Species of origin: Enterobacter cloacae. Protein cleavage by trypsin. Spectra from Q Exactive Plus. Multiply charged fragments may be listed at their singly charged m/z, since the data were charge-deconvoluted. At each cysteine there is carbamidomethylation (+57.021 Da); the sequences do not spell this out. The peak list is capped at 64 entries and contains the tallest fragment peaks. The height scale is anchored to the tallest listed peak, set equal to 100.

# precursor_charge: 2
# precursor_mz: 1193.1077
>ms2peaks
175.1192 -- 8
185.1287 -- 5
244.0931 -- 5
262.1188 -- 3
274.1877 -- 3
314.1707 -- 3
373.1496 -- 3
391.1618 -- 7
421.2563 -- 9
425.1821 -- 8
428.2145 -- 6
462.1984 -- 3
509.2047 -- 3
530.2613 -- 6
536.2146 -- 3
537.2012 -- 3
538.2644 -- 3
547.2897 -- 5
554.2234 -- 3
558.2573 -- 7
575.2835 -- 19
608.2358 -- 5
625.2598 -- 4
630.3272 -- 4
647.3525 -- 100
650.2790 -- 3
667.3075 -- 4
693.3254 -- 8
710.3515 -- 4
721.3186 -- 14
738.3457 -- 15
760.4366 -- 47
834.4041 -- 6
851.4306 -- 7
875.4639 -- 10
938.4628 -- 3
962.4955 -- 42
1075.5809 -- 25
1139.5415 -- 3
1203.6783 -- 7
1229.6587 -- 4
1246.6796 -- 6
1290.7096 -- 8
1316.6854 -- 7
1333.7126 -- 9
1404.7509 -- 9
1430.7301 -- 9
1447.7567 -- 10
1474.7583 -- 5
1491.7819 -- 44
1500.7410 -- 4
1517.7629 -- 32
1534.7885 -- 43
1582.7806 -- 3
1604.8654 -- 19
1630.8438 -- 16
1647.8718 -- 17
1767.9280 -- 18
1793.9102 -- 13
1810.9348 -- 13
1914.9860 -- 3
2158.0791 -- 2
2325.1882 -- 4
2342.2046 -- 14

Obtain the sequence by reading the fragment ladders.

Precursor record: m/z 1193.1077 | charge 2+ | neutral mass 2384.201 Da.

Reading from the C-terminal end, the y series starts at water plus a proton (19.018):
y1 175.1192: +156.1014 = R
y2 274.1877: +99.0685 = V
y3 421.2563: +147.0686 = F
y5 647.3525: +226.0962 = a gap, perhaps E + P
y6 760.4366: +113.0841 = L/I
y7 875.4639: +115.0273 = D
y8 962.4955: +87.0316 = S
y9 1075.5809: +113.0854 = L/I
y10 1246.6796: +171.0987 = K(+43.01)
y11 1333.7126: +87.0330 = S
y12 1447.7567: +114.0441 = N
y13 1534.7885: +87.0318 = S
y14 1647.8718: +113.0833 = L/I
y15 1810.9348: +163.0630 = Y
Whole peptide (MH+) minus the last y ion: 574.27 = an open gap

b fragments, read from the N-terminus, starting with one proton (1.007):
b2 185.1287: +184.1214 = a gap, perhaps A + L/I
b3 314.1707: +129.0420 = E
b4 428.2145: +114.0438 = N
b5 575.2835: +147.0690 = F
b6 738.3457: +163.0622 = Y
b7 851.4306: +113.0849 = L/I
b8 938.4628: +87.0322 = S
b10 1139.5415: +201.0787 = a gap, perhaps N + S

Sequence with mass gaps: [184.1214]ENFYLSNSK(carb)LSDL[226.0962]FVR. L is written for L/I.

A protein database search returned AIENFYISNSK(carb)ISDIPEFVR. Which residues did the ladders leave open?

Gap 184.1214 -> AI (184.121)
Gap 226.0962 -> PE (226.095)
The peptide's calculated mass is 2384.201 Da.

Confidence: 90%
Labelled peaks:
m/z 175.1192: y1
m/z 185.1287: b2
m/z 244.0931: internal-EN
m/z 262.1188: internal-NF
m/z 274.1877: y2
m/z 314.1707: b3
m/z 373.1496: internal-ENF-H2O
m/z 391.1618: internal-ENF
m/z 421.2563: y3
m/z 425.1821: internal-NFY
m/z 428.2145: b4
m/z 538.2644: internal-NFYI
m/z 547.2897: a5
m/z 554.2234: internal-ENFY
m/z 558.2573: b5-NH3
m/z 575.2835: b5
m/z 630.3272: y5-NH3
m/z 647.3525: y5
m/z 710.3515: a6
m/z 721.3186: b6-NH3
m/z 738.3457: b6
m/z 760.4366: y6
m/z 834.4041: b7-NH3
m/z 851.4306: b7
m/z 875.4639: y7
m/z 938.4628: b8
m/z 962.4955: y8
m/z 1075.5809: y9
m/z 1139.5415: b10
m/z 1229.6587: y10-NH3
m/z 1246.6796: y10
m/z 1316.6854: y11-NH3
m/z 1333.7126: y11
m/z 1430.7301: y12-NH3
m/z 1447.7567: y12
m/z 1517.7629: y13-NH3
m/z 1534.7885: y13
m/z 1630.8438: y14-NH3
m/z 1647.8718: y14
m/z 1793.9102: y15-NH3
m/z 1810.9348: y15